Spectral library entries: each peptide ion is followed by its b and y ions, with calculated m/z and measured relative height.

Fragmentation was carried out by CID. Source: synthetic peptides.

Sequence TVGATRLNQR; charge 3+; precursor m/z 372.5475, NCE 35
417.220,100 [y3]; 350.211,22 [b7 2+]; 586.331,16 [b6];
530.305,15 [y4]; 293.669,13 [b6 2+]; 303.178,12 [y2];
407.233,12 [b8 2+]; 265.656,9 [y4 2+]; 175.119,7 [y1];
471.262,5 [b9 2+]; 209.114,3 [y3 2+]; 329.182,3 [b4];
343.706,3 [y5 2+]; 458.260,3 [y8 2+]; 201.123,2 [b2];
430.230,2 [b5]; 699.415,2 [b7]; 507.794,1 [y9 2+]

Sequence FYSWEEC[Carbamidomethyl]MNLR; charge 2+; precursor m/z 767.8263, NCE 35
1224.514,100 [y9]; 822.360,82 [y6]; 951.402,75 [y7];
693.317,52 [y5]; 1137.482,41 [y8]; 612.760,39 [y9 2+];
694.292,33 [y10 2+]; 311.139,27 [b2]; 533.286,25 [y4];
402.246,23 [y3]; 713.293,19 [b5]; 398.171,16 [b3];
569.244,10 [y8 2+]; 842.336,10 [b6]; 1360.534,9 [b10];
288.203,8 [y2]; 1133.407,8 [b8]; 584.250,7 [b4];
1247.450,6 [b9]; 1002.366,5 [b7]; 476.205,1 [y7 2+]

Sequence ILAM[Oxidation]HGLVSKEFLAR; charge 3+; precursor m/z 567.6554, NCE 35
737.895,100 [y13 2+]; 628.859,14 [y11 2+]; 635.351,13 [y5];
794.437,13 [y14 2+]; 702.377,9 [y12 2+]; 506.309,7 [y4];
560.330,7 [y10 2+]; 851.481,7 [b8]; 227.175,6 [b2];
426.244,5 [b8 2+]; 475.277,4 [y8 2+]; 598.329,3 [b11 2+];
728.405,3 [b13 2+]; 752.412,3 [b7]; 763.446,3 [y6];
850.478,3 [y7]; 298.213,2 [b3]; 359.240,2 [y3];
382.227,2 [y6 2+]; 533.807,2 [b10 2+]; 246.156,1 [y2];
445.248,1 [b4]; 582.307,1 [b5]; 671.863,1 [b12 2+];
938.513,1 [b9]; 949.547,1 [y8]

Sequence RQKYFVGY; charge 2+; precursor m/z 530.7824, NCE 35
411.735,100 [b6 2+]; 723.394,92 [b5]; 822.462,88 [b6];
239.103,54 [y2]; 413.262,54 [b3]; 576.325,54 [b4];
440.245,38 [b7 2+]; 182.081,33 [y1]; 338.171,33 [y3];
285.167,25 [b2]; 879.484,21 [b7]; 362.200,12 [b5 2+];
485.239,12 [y4]; 648.303,8 [y5]; 776.398,8 [y6]

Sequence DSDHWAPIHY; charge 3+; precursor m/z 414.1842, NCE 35
529.277,100 [y4]; 519.743,77 [y8 2+]; 265.142,72 [y4 2+];
356.638,46 [b6 2+]; 530.236,37 [b9 2+]; 405.164,18 [b7 2+];
563.259,17 [y9 2+]; 712.269,13 [b6]; 203.066,12 [b2];
182.081,8 [y1]; 393.700,8 [y6 2+]; 319.140,5 [y2];
432.224,5 [y3]; 462.230,4 [y7 2+]; 300.661,3 [y5 2+];
600.314,3 [y5]; 321.119,2 [b5 2+]; 455.152,2 [b4];
641.231,2 [b5]; 318.093,1 [b3]; 786.393,1 [y6]

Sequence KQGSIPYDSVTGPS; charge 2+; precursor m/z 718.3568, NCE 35
922.415,100 [y9]; 514.298,68 [b5]; 1075.542,27 [b10];
1233.611,25 [b12]; 1176.589,22 [b11]; 361.172,14 [y4];
665.836,11 [b13 2+]; 889.441,10 [b8]; 1179.553,7 [y12];
260.124,6 [y3]; 774.414,6 [b7]; 976.473,4 [b9];
203.103,3 [y2]; 460.240,3 [y5]; 547.272,3 [y6];
401.214,2 [b4]; 588.798,2 [b11 2+]; 611.351,2 [b6];
662.299,2 [y7]; 825.362,2 [y8]; 1035.499,2 [y10];
257.161,1 [b2]; 617.309,1 [b12 2+]

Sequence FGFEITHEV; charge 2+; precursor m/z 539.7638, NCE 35
481.208,100 [b4]; 485.235,40 [y4]; 598.320,38 [y5];
727.362,30 [y6]; 437.719,25 [y7 2+]; 874.430,17 [y7];
384.188,14 [y3]; 832.399,13 [b7]; 594.292,12 [b5];
352.166,10 [b3]; 205.097,9 [b2]; 931.452,9 [y8];
961.441,9 [b8]; 695.340,6 [b6]; 247.129,4 [y2];
466.230,4 [y8 2+]

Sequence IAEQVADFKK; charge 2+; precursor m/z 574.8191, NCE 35
608.340,100 [y5]; 518.277,93 [y9 2+]; 482.759,83 [y8 2+];
707.409,72 [y6]; 964.510,70 [y8]; 422.276,59 [y3];
835.467,59 [y7]; 727.362,38 [b7]; 537.303,37 [y4];
541.298,29 [b5]; 874.430,23 [b8]; 185.128,20 [b2];
1035.547,20 [y9]; 442.230,18 [b4]; 314.171,15 [b3];
1002.525,15 [b9]; 612.335,8 [b6]; 418.237,7 [y7 2+];
275.208,5 [y2]

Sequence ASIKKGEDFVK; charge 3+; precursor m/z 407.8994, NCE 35
532.311,100 [y9 2+]; 538.293,44 [b10 2+]; 393.250,41 [y3];
575.827,38 [y10 2+]; 475.769,35 [y8 2+]; 400.255,29 [b4];
147.113,15 [y1]; 159.076,12 [b2]; 508.277,12 [y4];
694.341,12 [y6]; 488.759,9 [b9 2+]; 822.436,9 [y7];
357.711,6 [b7 2+]; 415.224,6 [b8 2+]; 528.350,6 [b5];
347.674,3 [y6 2+]

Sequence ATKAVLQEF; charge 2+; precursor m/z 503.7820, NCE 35
471.293,100 [b5]; 712.435,95 [b7]; 841.478,79 [b8];
536.271,76 [y4]; 584.377,76 [b6]; 421.243,55 [b8 2+];
423.187,45 [y3]; 166.086,37 [y1]; 295.129,32 [y2];
706.377,18 [y6]; 834.472,18 [y7]; 372.224,16 [b4];
635.340,13 [y5]; 301.187,8 [b3]; 173.092,5 [b2];
356.721,5 [b7 2+]; 468.263,5 [y8 2+]

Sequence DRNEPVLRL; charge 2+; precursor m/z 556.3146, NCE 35
500.355,100 [y4]; 498.801,99 [y8 2+]; 597.408,26 [y5];
490.767,20 [b8 2+]; 515.221,14 [b4]; 711.342,7 [b6];
824.426,7 [b7]; 840.494,7 [y7]; 726.451,4 [y6];
272.135,3 [b2]; 288.203,2 [y2]; 386.178,2 [b3];
401.287,2 [y3]; 980.527,1 [b8]

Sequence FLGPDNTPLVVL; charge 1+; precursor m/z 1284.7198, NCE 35
1153.625,100 [b11]; 1054.557,61 [b10]; 1024.567,38 [y10];
745.352,22 [b7]; 540.376,14 [y5]; 967.546,11 [y9];
955.488,8 [b9]; 641.423,5 [y6]; 1137.651,4 [y11];
530.261,3 [b5]; 644.304,3 [b6]; 755.466,3 [y7];
842.404,2 [b8]

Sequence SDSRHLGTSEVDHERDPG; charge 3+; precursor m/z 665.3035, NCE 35
911.409,100 [b16 2+]; 535.747,57 [b10 2+]; 642.794,57 [b12 2+];
355.664,36 [y6 2+]; 710.322,36 [y6]; 825.349,36 [y7];
585.281,29 [b11 2+]; 444.220,21 [y4]; 462.712,21 [y8 2+];
573.263,21 [y5]; 649.784,21 [y12 2+]; 706.326,21 [y13 2+];
711.324,21 [b13 2+]; 413.178,14 [y7 2+]; 583.258,14 [b5];
621.273,14 [y11 2+]; 775.845,14 [b14 2+]; 853.896,14 [b15 2+];
924.417,14 [y8]; 1284.582,14 [b12]; 696.342,7 [b6];
1070.486,7 [b10]